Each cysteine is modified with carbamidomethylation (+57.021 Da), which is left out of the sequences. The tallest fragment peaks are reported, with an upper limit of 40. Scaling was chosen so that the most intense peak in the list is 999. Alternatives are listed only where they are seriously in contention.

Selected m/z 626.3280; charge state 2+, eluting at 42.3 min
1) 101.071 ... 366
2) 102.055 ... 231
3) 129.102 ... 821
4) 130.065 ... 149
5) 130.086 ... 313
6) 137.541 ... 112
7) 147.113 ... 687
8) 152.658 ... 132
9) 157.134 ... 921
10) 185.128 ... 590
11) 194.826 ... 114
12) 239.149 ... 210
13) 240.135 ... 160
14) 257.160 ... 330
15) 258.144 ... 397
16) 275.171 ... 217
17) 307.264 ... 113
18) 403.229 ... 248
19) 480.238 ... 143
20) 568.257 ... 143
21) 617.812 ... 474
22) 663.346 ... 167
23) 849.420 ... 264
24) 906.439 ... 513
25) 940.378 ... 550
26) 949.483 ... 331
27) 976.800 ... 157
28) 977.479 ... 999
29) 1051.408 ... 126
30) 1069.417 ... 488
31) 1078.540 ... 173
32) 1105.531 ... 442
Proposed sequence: LREYTWGAQK, 99%
Modifications: none; Molecular formula: C57H86N16O16; Precursor mass error: +0.5 ppm; Intensity explained: 63%; Bond coverage: 5 of 9; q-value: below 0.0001; Species: Bacillus atrophaeus; Order not shown by the fragments: L1-T5
Matched peaks: 147.113 y1, 275.171 y2, 403.229 y4, 663.346 b5, 849.420 b6, 906.439 b7, 977.479 b8, 1105.531 b9, 129.102 y1-H2O, 130.086 y1-NH3, 257.160 y2-H2O, 258.144 y2-NH3, 480.238 b8-H2O++, 949.483 a8, 617.812 prec-NH3++, 101.071 imm Q, 102.055 imm E

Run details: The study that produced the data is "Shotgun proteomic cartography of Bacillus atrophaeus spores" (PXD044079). The material is from Bacillus atrophaeus ATCC 9372. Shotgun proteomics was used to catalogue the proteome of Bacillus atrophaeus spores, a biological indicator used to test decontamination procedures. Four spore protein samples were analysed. Sample details: strain: ATCC 9372; material: spores; extract: SDS-PAGE single band, trypsin digest. Cleaved with trypsin. The experiment used Q Exactive HF as its mass spectrometer.